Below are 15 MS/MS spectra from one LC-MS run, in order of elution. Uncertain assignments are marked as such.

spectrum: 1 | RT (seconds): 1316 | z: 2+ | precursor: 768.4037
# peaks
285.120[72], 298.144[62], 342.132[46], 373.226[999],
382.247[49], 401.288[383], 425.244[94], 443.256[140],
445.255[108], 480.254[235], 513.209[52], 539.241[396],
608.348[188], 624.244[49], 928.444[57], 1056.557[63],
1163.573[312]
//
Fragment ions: b3+ (373.226), y4+ (480.254), y5+ (608.348), b9+ (928.444), y11+ (1163.573)
Possible sequences:
1. FPKPAGSQDKPLHN (toss-up)

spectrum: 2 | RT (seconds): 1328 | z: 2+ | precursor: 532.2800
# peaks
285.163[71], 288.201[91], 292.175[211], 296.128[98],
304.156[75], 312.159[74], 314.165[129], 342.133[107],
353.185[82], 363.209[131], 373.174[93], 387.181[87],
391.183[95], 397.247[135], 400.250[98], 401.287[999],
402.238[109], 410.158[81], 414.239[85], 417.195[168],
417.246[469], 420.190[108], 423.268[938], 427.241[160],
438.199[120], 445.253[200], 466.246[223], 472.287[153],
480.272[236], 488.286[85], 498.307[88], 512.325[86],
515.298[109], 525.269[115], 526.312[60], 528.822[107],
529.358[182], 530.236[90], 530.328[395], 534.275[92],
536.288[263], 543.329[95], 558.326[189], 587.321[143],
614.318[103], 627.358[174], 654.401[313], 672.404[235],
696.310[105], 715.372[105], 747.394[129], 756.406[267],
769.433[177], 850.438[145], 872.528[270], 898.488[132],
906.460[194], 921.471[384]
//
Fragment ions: y3+ (410.158), b5+ (427.241), b6+ (526.312), b7+ (654.401), b8+ (769.433), y7+ (850.438), b9+ (898.488), y8+ (921.471)
Possible sequences:
1. AAAGRVKDEF (very likely)

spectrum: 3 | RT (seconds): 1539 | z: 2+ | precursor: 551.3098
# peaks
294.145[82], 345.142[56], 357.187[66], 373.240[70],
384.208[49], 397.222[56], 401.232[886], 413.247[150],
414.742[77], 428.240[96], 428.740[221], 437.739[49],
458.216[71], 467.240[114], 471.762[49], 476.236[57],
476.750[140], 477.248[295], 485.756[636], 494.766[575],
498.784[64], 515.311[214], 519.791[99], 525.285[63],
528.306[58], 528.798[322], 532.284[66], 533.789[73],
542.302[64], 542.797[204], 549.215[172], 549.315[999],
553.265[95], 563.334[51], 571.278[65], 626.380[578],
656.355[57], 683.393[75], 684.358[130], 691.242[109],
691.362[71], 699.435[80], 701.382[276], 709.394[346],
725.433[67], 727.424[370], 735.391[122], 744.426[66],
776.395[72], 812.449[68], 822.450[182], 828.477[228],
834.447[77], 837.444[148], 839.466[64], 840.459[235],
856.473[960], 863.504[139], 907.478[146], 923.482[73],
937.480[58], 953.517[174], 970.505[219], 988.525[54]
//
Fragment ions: internal TEN (345.142), a3+ (373.240), b3-NH3+ (384.208), b3+ (401.232), b7++ (428.740), y4-H2O+ (458.216), y4+ (476.236), b8-H2O++ (476.750), b8-NH3++ (477.248), b8++ (485.756), prec-H2O++ (542.302), prec-NH3++ (542.797), b5+ (626.380), y6-NH3+ (684.358), a6+ (699.435), y6+ (701.382), b6+ (727.424), a7+ (828.477), y7-H2O+ (839.466), y7-NH3+ (840.459), b7+ (856.473), b8+ (970.505)
Possible sequences:
1. MIRPKTENL (very likely)

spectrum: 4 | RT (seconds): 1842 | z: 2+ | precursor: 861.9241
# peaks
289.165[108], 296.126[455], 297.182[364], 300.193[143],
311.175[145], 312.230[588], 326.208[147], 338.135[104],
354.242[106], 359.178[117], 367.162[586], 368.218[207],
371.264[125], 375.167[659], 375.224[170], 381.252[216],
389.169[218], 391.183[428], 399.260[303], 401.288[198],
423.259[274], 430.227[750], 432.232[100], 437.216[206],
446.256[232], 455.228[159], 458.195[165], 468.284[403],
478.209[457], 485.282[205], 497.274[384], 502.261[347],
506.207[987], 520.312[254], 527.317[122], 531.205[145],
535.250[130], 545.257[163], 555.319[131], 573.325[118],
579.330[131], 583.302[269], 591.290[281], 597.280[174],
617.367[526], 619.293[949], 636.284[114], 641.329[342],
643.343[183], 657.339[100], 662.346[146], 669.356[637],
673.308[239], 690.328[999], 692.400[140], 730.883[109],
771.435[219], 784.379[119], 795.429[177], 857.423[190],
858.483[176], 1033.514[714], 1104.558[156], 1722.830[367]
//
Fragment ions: internal NML (359.178), b3+ (375.167), y3+ (391.183), a4+ (478.209), b4+ (506.207), b5+ (619.293), y6+ (636.284), b6-NH3+ (673.308), b6+ (690.328), b14++ (730.883), y10+ (1033.514), y11+ (1104.558), prec+ (1722.830)
Possible sequences:
1. PYNMLAPKATSGTKED (very likely)

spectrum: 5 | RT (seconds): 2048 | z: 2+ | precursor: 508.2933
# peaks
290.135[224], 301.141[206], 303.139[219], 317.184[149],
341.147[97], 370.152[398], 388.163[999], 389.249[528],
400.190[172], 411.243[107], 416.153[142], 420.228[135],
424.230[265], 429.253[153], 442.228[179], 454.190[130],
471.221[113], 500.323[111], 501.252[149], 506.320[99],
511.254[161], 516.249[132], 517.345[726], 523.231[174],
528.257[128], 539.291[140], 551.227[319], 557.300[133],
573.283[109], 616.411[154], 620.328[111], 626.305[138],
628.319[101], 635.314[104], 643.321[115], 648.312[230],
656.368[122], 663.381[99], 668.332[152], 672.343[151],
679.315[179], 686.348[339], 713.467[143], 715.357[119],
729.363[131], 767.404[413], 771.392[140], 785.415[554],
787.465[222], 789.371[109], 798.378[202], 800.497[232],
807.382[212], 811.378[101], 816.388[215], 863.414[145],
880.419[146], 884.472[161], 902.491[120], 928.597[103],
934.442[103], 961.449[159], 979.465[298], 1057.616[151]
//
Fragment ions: b4+ (400.190), b5-NH3+ (454.190), b5+ (471.221), y6+ (616.411), b7-H2O+ (668.332), b7+ (686.348), b8-H2O+ (767.404), b8+ (785.415), y8+ (787.465), b9+ (884.472), y9+ (902.491)
Possible sequences:
1. LDNGAKSVVL (near certain)

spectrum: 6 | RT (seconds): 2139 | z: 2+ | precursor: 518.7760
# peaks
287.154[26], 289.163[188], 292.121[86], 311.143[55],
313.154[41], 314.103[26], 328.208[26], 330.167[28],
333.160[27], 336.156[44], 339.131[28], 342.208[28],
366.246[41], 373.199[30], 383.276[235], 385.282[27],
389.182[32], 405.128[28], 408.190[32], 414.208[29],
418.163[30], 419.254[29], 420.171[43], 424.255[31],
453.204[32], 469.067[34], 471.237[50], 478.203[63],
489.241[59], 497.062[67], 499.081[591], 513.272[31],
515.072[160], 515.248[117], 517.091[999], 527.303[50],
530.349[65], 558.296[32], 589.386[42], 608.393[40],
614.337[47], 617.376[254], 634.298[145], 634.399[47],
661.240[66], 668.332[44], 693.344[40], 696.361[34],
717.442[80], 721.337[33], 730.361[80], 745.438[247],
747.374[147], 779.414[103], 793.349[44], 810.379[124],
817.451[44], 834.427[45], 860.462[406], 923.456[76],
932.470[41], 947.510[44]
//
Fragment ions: b3-NH3+ (366.246), b3+ (383.276), y4+ (420.171), b4+ (530.349), a5+ (589.386), b5+ (617.376), a6+ (717.442), b6+ (745.438), y7-NH3+ (793.349), y7+ (810.379), b7+ (860.462), y8+ (923.456), b8+ (947.510)
Possible sequences:
1. LLRFSQDSA (near certain)

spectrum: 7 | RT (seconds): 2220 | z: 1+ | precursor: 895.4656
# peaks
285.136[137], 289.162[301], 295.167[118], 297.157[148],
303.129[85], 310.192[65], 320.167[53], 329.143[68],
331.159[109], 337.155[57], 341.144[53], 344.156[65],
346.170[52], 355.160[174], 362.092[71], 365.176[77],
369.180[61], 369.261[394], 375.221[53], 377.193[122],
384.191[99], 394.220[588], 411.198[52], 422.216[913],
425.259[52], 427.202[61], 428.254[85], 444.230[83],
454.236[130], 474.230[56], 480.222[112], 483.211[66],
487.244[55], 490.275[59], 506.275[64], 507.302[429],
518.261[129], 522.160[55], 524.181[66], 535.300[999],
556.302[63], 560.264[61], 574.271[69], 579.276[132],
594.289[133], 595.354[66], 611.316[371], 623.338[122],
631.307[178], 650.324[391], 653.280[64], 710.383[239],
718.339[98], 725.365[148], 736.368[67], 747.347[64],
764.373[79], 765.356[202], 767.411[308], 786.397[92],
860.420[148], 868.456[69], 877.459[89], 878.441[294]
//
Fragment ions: a4+ (394.220), b4+ (422.216), internal NHLD (480.222), a5+ (507.302), b5+ (535.300), y5-NH3+ (594.289), y5+ (611.316), b6+ (650.324), y6+ (725.365), b7-NH3+ (747.347), b7+ (764.373), prec-H2O+ (877.459), prec-NH3+ (878.441)
Possible sequences:
1. GLNHLDNL (very likely)

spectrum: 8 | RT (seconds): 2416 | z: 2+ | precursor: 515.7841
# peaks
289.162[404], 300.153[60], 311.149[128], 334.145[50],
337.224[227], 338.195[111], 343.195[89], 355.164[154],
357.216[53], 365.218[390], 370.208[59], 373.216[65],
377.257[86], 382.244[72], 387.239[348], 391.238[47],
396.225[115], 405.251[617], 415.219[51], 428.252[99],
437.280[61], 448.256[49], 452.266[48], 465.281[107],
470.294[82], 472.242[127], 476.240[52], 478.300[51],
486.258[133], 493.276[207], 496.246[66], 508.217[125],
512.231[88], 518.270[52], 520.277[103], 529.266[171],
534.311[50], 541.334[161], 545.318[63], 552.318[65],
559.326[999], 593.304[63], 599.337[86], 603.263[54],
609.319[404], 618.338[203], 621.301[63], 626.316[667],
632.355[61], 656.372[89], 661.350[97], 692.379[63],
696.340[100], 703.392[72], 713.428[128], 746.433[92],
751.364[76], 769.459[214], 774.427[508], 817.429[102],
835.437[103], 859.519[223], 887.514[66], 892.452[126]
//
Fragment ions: internal LPGP (365.218), a3+ (377.257), b3-H2O+ (387.239), internal GPLQ (396.225), b3+ (405.251), y4+ (472.242), internal PGPLQ (493.276), y5+ (529.266), b5+ (559.326), y6+ (626.316), b7+ (769.459)
Possible sequences:
1. KYLPGPLQD (very likely)

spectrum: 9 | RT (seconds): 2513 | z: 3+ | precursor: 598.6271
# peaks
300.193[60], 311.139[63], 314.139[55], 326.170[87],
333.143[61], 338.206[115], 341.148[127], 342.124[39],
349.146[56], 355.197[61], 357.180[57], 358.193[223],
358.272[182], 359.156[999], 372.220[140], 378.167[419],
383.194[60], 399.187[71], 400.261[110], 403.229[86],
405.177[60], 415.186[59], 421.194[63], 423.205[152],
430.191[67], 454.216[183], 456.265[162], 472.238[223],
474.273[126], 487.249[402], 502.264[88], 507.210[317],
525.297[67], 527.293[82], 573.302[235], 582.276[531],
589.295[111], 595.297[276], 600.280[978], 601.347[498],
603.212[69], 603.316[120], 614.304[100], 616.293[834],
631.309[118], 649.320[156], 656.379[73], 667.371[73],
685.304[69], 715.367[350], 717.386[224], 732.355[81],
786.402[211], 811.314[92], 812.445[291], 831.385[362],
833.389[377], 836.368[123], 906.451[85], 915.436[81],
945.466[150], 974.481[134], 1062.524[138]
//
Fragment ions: none made
Possible sequences: no confident match

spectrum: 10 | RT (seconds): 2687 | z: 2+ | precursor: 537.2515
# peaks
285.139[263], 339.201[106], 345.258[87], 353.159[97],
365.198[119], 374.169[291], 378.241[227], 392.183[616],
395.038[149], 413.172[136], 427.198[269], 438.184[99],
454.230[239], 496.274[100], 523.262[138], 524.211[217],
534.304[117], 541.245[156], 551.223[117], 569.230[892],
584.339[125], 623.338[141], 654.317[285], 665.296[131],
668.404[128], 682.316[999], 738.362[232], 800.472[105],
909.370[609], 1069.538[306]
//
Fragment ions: none made
Possible sequences: unknown

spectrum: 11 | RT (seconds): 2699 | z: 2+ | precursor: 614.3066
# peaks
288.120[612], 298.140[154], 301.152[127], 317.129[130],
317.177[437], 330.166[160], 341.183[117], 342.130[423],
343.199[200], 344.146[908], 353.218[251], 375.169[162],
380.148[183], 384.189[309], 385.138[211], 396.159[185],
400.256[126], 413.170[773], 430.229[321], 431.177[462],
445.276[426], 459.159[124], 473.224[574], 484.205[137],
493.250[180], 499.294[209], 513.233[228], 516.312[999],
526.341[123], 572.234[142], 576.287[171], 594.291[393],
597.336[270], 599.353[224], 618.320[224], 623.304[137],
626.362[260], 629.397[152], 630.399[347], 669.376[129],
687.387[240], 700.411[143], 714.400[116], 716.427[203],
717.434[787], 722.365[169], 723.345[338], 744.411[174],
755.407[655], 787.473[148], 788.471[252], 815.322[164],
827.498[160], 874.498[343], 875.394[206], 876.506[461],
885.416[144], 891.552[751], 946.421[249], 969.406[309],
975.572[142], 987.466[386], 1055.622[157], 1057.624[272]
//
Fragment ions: b4+ (353.218), y3+ (384.189), y4+ (513.233), y7+ (875.394), y8+ (946.421)
Possible sequences:
1. PALAAQYEHDL (long shot)

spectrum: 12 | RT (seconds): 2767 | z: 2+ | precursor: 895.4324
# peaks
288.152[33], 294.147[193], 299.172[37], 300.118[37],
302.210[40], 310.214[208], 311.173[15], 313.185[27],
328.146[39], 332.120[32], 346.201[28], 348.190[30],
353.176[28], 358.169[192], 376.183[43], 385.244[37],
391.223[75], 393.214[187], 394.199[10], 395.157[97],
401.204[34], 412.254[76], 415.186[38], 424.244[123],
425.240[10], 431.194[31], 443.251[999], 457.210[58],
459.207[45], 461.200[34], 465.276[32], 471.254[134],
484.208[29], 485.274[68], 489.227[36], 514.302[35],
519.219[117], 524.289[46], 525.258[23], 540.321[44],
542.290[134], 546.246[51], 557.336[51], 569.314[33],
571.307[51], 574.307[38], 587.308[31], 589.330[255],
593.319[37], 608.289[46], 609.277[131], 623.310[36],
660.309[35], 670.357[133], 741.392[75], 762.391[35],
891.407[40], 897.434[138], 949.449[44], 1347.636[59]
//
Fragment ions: internal PLV (310.214), y3+ (346.201), y4-H2O+ (425.240), b4+ (431.194), y4+ (443.251), internal ENFQ (519.219), y5+ (571.307), b12+ (1347.636)
Possible sequences:
1. MVEAGARNENFQPLVD (toss-up)

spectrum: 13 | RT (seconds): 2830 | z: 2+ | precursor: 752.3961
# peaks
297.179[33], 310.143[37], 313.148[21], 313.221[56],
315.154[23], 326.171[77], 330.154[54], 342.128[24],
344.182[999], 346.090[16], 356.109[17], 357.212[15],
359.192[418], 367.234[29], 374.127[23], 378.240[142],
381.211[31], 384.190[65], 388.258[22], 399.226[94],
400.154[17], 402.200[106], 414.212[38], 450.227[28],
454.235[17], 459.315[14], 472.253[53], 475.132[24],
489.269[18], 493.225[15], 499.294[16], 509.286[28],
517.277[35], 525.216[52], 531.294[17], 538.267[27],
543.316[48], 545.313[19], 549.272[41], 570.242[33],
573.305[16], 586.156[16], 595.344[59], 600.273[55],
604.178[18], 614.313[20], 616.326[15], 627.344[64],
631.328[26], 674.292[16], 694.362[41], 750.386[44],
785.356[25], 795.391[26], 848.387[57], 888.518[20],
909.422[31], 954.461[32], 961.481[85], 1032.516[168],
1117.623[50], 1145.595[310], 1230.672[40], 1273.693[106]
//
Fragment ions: y3+ (359.192), y5+ (543.316), b10++ (573.305), y10++ (595.344), b5+ (600.273), b7+ (848.387), b8+ (961.481), b9+ (1032.516), b10+ (1145.595), b11+ (1273.693)
Possible sequences:
1. (ac)-ANSERTFIAIKPD (very likely)

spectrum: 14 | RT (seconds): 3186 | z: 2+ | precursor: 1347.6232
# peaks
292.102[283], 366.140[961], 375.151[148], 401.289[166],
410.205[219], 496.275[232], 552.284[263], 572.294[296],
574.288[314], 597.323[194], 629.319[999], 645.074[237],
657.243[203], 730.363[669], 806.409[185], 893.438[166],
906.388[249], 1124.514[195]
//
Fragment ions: y5+ (572.294), b6+ (629.319), y7+ (730.363), y8+ (893.438)
Possible sequences:
1. IDTLGEPERTEEDNTTYTGPEVLD (toss-up)

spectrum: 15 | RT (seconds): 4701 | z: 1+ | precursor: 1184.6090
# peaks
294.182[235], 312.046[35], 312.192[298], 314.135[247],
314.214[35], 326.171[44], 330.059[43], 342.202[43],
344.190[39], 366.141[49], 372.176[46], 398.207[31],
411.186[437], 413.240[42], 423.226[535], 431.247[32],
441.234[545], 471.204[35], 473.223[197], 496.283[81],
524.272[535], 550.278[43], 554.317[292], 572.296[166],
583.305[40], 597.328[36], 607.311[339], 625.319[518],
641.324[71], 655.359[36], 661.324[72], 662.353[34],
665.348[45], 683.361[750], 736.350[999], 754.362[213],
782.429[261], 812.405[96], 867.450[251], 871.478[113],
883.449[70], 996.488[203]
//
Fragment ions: internal PLT-H2O (294.182), internal PLT (312.192), b3+ (314.135), internal LEV (342.202), internal ELE (372.176), b4+ (411.186), y4-H2O+ (413.240), y4+ (431.247), internal EPLT (441.234), internal TELE (473.223), b5+ (524.272), internal PLTEL (554.317), a6+ (597.328), b6-H2O+ (607.311), b6+ (625.319), internal PLTELE (683.361), b7-H2O+ (736.350), b7+ (754.362), b8+ (867.450), y8+ (871.478), b9+ (996.488)
Possible sequences:
1. (ac)-AAEPLTELEVA (near certain)

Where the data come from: Sample from Camelus dromedarius. Seasonal peptidomics of the dromedary camel supraoptic nucleus, part of a study linking hypothalamo-neurohypophyseal system adaptation to summer dehydration. Tissue extracts from summer (n=3) and winter (n=4) animals were pooled by season, fractionated by HPLC, and peptide-containing fractions were characterized by LC-MS/MS for qualitative comparison. Recorded for this sample: run type: fraction series; material: supraoptic nucleus; setting: winter; extract: aqueous 2,5-dihydroxybenzoic acid extract, C18 HPLC fraction. The peptides were not produced by a protease digestion step. Instrument: impact HD.